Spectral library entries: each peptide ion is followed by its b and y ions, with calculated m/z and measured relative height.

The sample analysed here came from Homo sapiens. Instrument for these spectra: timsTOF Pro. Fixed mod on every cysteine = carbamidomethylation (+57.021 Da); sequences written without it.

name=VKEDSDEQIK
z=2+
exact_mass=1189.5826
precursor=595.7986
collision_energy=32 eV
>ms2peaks
> 517.298,5576 y_4
> 559.272,3826 b_5
> 719.357,10000 y_6
> 834.384,5791 y_7
> 931.400,3770 b_8
> 963.427,6831 y_8
//

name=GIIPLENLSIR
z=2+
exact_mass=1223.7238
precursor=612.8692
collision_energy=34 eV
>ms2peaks
> 375.235,6108 y_3
> 488.319,6992 y_4
> 602.362,9736 y_5
> 731.405,8940 y_6
> 844.489,10000 y_7
> 941.541,4868 y_8
> 1054.625,6816 y_9
//

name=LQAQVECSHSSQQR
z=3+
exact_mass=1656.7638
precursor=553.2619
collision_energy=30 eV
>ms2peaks
> 242.150,2788 b_2
> 303.178,2369 y_2
> 313.187,3762 b_3
> 431.236,2161 y_3
> 495.215,6724 y_8++
> 518.268,2856 y_4
> 559.736,4529 y_9++
> 605.300,4529 y_5
> 609.270,5122 y_10++
> 673.299,3589 y_11++
> 708.818,10000 y_12++
> 742.333,3450 b_13++
> 742.359,1638 y_6
> 772.847,3938 y_13++
> 829.387,767 b_7
> 829.391,8955 y_7
> 989.422,3623 y_8
> 1118.464,5225 y_9
> 1217.533,1742 y_10
> 1416.628,1115 y_12
//

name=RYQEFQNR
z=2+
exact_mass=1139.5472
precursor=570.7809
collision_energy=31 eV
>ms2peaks
> 320.172,3279 b_2
> 417.220,3118 y_3
> 448.230,3562 b_3
> 564.289,3118 y_4
> 577.273,10000 b_4
> 693.331,2106 y_5
> 724.341,2307 b_5
> 821.390,2510 y_6
> 852.400,2106 b_6
> 966.443,4009 b_7
> 984.453,6313 y_7
//

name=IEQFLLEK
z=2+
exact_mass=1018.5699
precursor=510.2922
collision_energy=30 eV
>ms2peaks
> 243.134,9854 b_2
> 276.155,8013 y_2
> 371.193,3604 b_3
> 389.239,4119 y_3
> 502.324,4338 y_4
> 518.261,4854 b_4
> 631.345,4192 b_5
> 649.392,8311 y_5
> 777.451,6396 y_6
> 906.493,10000 y_7
//

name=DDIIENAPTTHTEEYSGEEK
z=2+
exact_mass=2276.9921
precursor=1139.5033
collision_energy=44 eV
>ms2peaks
> 276.155,8071 y_2
> 344.145,7524 b_3
> 549.251,10000 y_5
> 700.315,4863 b_6
> 771.352,5322 b_7
> 1207.559,5503 b_11
> 1208.507,5137 y_10
//

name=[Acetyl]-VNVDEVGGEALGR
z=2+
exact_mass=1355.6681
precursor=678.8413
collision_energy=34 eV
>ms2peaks
> 256.129,8369 b_2
> 345.224,6147 y_3
> 416.262,4519 y_4
> 470.225,2964 b_4
> 545.304,5557 y_5
> 602.326,7334 y_6
> 659.347,9482 y_7
> 698.336,7632 b_6
> 758.416,8887 y_8
> 887.458,10000 y_9
> 1002.485,7480 y_10
> 1012.458,4963 b_10
> 1101.553,7998 y_11
> 1215.596,7998 y_12
//

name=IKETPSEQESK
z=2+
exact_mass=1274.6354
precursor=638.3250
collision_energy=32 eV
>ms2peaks
> 371.229,10000 b_3
> 491.246,5591 y_4
> 707.321,4080 y_6
> 785.404,4407 b_7
> 804.373,7563 y_7
> 905.421,2698 y_8
> 1034.464,6577 y_9
//